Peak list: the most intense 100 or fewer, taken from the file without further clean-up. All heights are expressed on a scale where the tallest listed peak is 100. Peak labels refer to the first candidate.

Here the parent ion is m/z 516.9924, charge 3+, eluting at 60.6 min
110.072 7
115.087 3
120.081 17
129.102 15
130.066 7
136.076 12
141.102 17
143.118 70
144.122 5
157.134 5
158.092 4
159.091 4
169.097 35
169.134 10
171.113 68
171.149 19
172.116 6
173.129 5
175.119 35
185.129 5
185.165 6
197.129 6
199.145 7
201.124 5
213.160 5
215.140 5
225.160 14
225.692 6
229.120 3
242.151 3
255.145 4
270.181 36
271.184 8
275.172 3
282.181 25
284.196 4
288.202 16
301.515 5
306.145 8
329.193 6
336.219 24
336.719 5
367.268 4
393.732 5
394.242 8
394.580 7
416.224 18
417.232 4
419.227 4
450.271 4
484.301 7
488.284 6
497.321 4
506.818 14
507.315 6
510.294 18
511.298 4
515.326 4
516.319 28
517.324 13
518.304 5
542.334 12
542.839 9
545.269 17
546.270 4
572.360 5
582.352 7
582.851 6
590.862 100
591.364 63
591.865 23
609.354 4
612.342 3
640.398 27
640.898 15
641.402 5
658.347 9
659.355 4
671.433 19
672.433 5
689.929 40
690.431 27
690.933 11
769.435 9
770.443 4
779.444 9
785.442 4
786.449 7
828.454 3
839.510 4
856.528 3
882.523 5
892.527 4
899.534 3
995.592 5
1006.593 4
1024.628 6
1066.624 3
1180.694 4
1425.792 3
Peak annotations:
* 175.119 = y1 +R
* 572.360 = y5
* 671.433 = y6 +V
* 336.219 = y6(2+)
* 786.449 = y7 +D
* 393.732 = y7(2+)
* 899.534 = y8 +L
* 450.271 = y8(2+)
* 506.818 = y9(2+) +L
* 542.334 = y10(2+) +A
* 590.862 = y11(2+) +P
* 640.398 = y12(2+) +V
* 689.929 = y13(2+) +V
* 171.113 = b2 +AV
* 270.181 = b3 +V
* 158.092 = y1-17
* 484.301 = y4-17
* 769.435 = y7-17
* 882.523 = y8-17
* 995.592 = y9-17
* 1066.624 = y10-17
* 582.352 = y11-17(2+)
* 143.118 = a2
* 141.102 = internal PA-28
* 157.134 = internal AL-28
* 169.097 = internal PA
* 169.134 = internal VP-28
* 171.149 = internal VV-28
* 185.129 = internal AL
* 197.129 = internal VP
* 199.145 = internal VV
* 201.124 = internal LD-28
* 229.120 = internal LD
* 242.151 = internal AGL
* 282.181 = internal PAL
* 510.294 = internal PALLD
* 144.122 = a2 M+1
* 172.116 = b2 M+1
* 271.184 = b3 M+1
* 336.719 = y6(2+) M+1
* 507.315 = y9(2+) M+1
* 511.298 = internal PALLD M+1
* 542.839 = y10(2+) M+1
* 582.851 = y11-17(2+) M+1
* 591.364 = y11(2+) M+1
* 591.865 = y11(2+) M+2
* 640.898 = y12(2+) M+1
* 641.402 = y12(2+) M+2
* 672.433 = y6 M+1
* 690.431 = y13(2+) M+1
* 690.933 = y13(2+) M+2
* 770.443 = y7-17 M+1
Putative peptide: AVVVPALLDVAGLRR - 0.99
Modified residues: none; Theoretical neutral mass: 1547.9511 Da; Error: +2.7 ppm; Backbone bonds with an ion: 10 of 14; Observed mass: 1547.955 Da

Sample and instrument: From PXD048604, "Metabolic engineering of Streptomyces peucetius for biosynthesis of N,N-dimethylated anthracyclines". The sample was taken from Streptomyces peucetius subsp. caesius. Proteins were proteolysed with trypsin. Precursors were fragmented using HCD; instrument: Q Exactive HF.